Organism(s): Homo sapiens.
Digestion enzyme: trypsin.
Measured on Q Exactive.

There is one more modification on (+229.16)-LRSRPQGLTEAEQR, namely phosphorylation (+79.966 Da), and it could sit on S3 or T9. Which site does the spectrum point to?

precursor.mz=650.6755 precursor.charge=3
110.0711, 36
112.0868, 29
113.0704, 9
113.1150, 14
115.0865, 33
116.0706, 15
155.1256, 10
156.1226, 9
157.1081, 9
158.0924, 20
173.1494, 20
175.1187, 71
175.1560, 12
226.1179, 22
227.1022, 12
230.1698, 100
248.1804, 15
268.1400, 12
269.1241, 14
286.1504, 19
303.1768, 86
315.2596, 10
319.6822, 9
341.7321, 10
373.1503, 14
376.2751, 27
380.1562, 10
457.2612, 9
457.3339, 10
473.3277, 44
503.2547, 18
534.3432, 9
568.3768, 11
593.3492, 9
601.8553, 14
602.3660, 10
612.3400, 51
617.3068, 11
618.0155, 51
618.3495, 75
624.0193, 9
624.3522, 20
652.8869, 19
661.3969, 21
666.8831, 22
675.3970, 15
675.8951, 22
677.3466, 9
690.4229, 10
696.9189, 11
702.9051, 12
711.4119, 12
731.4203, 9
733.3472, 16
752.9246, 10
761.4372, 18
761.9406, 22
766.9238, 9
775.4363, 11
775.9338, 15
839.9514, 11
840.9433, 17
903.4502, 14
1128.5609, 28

What is seen for y(6) at 733.3472, y(8) at 903.4502 and y(10) at 1128.5609 fits S3 and does not fit T9. The modification resides on S3; written in full, (+229.16)-LRS(+79.97)RPQGLTEAEQR.

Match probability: 99%
Fragment annotation:
| m/z | ion |
|---|---|
| 112.09 | imm(R-NH3) |
| 157.11 | y(1)-H2O |
| 158.09 | y(1)-NH3 |
| 175.12 | y(1) |
| 230.17 | tag ion |
| 286.15 | y(2)-NH3 |
| 303.18 | y(2) |
| 315.26 | a(1) |
| 503.25 | y(4) |
| 568.38 | b(3)-H3PO4 |
| 618.02 | parent-H3PO4³⁺ |
| 618.35 | parent-H3PO4³⁺ iso1 |
| 675.40 | b(10)-H3PO4²⁺ |
| 675.90 | b(10)-H3PO4²⁺ iso1 |
| 677.35 | y(12)-H3PO4²⁺ |
| 733.35 | y(6) |
| 775.44 | b(12)-H3PO4²⁺ |
| 775.93 | b(12)-H3PO4²⁺ iso1 |
| 903.45 | y(8) |
| 1128.56 | y(10) |